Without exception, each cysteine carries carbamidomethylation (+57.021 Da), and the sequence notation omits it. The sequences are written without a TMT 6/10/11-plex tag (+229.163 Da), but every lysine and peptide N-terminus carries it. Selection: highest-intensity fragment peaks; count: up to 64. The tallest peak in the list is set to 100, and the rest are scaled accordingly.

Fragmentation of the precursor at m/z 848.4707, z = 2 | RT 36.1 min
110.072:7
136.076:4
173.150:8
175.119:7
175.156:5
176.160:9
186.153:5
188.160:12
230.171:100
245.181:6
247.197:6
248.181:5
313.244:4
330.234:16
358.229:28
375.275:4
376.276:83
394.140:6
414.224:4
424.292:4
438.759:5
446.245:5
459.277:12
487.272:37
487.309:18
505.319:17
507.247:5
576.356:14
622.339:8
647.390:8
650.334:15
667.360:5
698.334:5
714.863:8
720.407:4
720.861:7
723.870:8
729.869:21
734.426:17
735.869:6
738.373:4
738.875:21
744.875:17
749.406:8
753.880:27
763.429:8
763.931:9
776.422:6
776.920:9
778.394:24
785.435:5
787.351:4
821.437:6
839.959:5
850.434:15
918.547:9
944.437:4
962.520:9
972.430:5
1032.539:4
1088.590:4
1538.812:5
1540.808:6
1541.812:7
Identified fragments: 376.28: y1 +K | 505.32: y2 +E | 576.36: y3 +A | 647.39: y4 +A | 734.43: y5 +S | 918.55: y7 +AL | 358.23: b1 +Q | 487.27: b2 +E | 650.33: b3 +Y | 778.39: b4 +Q | 962.52: b6 +AL | 487.31: y2-H2O | 330.23: a1 | 459.28: a2 | 622.34: a3 | 839.96: parent-NH3++ | 136.08: imm. Y | 230.17: cleaved tag
Match: QEYQALSAAEK [99%]
PTMs: only the fixed ones | Calculated monoisotopic mass: 1694.9245 Da | Share of listed intensity explained: 55% | Bond coverage: 9 of 10 | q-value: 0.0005 | Species: Mus musculus | Order not shown by the fragments: A5-L6

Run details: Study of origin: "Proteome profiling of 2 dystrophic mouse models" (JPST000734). The specimen is from Mus musculus. Sample details: strain: C57BL/6 background; material: tibialis anterior muscle; health: mixed: healthy and Duchenne muscular dystrophy models; multiplexed genotypes: wild type, mdx, mdx52 (3 mice each); fraction: IEF fraction 49. The peptides come from proteins digested with trypsin. The spectra come from Q Exactive, and fragmentation was by HCD.